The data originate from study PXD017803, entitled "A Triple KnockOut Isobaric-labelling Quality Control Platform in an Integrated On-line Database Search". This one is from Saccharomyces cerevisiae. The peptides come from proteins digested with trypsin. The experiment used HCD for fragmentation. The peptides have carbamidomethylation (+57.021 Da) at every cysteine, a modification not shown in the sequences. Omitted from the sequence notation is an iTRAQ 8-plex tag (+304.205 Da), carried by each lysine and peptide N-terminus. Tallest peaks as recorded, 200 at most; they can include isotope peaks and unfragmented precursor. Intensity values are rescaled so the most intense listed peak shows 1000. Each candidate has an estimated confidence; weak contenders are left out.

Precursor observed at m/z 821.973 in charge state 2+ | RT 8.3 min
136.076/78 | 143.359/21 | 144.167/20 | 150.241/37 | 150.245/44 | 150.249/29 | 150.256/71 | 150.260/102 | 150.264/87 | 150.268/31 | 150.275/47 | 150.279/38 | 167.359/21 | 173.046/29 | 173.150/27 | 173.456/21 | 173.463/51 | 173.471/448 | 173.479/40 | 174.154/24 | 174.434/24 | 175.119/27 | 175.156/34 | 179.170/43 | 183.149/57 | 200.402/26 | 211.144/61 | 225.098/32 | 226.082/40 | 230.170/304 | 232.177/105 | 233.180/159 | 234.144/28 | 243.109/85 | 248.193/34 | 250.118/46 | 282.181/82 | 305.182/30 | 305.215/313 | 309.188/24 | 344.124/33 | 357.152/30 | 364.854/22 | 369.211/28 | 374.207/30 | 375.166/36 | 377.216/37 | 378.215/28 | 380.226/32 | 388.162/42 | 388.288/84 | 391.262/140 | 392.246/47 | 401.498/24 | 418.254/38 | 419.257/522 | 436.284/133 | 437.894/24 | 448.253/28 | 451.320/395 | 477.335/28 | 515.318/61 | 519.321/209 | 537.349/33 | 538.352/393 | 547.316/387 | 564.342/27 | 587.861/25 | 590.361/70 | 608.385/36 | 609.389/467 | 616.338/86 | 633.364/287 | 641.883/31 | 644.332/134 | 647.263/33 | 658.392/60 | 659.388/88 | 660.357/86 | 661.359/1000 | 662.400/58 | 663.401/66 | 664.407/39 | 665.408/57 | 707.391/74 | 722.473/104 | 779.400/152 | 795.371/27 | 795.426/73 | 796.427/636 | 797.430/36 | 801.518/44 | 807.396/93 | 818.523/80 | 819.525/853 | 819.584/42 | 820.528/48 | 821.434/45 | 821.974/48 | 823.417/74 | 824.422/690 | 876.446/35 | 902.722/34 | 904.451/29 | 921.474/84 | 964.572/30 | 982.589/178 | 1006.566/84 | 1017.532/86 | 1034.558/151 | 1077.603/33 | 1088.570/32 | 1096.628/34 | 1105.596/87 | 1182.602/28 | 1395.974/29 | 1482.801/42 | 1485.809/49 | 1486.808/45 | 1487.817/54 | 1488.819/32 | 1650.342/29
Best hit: NQNYPLASK
ID confidence: firm
Calculated mass: 1641.9300 Da
Matched intensity: 64%
Cleavages seen: 8 of 8
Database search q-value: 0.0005
Order not shown by the fragments: none
Identified fragments: 451.320 y1, 538.352 y2, 609.389 y3, 722.473 y4, 819.525 y5, 982.589 y6, 1096.628 y7, 419.257 b1, 547.316 b2, 661.359 b3, 824.422 b4, 921.474 b5, 1034.558 b6, 1105.596 b7, 801.518 y5-H2O, 964.572 y6-H2O, 644.332 b3-NH3, 807.396 b4-NH3, 904.451 b5-NH3, 1017.532 b6-NH3, 1088.570 b7-NH3, 391.262 a1, 519.321 a2, 633.364 a3, 796.427 a4, 1006.566 a6, 1077.603 a7, 821.974 prec++, 183.149 PL-CO internal, 211.144 PL internal, 243.109 QN internal, 282.181 PLA internal, 369.211 PLAS internal, 374.207 YPL internal, 375.166 NYP internal, 136.076 Imm-Y, 305.215 tag ion, 797.430 a4 isotope, 820.528 y5 isotope